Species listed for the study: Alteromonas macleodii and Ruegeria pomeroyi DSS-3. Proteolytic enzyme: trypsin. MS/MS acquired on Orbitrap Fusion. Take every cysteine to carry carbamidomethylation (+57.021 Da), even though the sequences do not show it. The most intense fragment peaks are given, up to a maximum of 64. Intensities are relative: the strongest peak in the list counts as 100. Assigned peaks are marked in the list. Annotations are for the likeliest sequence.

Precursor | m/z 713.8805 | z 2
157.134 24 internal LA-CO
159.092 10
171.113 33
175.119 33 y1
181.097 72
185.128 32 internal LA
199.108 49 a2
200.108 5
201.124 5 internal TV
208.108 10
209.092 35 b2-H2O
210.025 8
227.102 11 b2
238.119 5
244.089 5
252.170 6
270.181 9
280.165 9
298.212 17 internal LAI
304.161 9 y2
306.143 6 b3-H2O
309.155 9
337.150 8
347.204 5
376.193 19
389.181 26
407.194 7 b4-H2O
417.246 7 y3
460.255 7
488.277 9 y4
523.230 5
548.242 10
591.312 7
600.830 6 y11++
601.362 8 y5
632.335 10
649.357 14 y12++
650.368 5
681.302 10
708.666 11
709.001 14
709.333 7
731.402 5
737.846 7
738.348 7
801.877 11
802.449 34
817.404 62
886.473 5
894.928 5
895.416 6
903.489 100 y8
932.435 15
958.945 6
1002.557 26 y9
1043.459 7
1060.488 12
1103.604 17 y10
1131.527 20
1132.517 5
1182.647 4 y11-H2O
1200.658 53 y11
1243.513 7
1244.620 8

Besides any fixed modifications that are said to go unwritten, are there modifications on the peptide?
No reportable modification.

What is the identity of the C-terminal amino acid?
R (arginine).

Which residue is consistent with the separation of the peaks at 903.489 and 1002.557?
Between the peaks lies a gap of 99.068, matching valine (V), for which the residue mass is 99.068.

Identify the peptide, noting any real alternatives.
{"EPPTVTSNLAIER": 0.99}

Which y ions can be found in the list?
y1, y2, y3, y4, y5, y8, y9, y10, y11 and y12.

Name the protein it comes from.
Uncharacterized protein (SPO3166, Q5LNN7, Ruegeria pomeroyi), residues 297 to 309.

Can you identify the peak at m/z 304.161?
It is y2 at m/z 304.161: the last 2 residues (ER), charge 1+.

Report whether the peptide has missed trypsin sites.
No.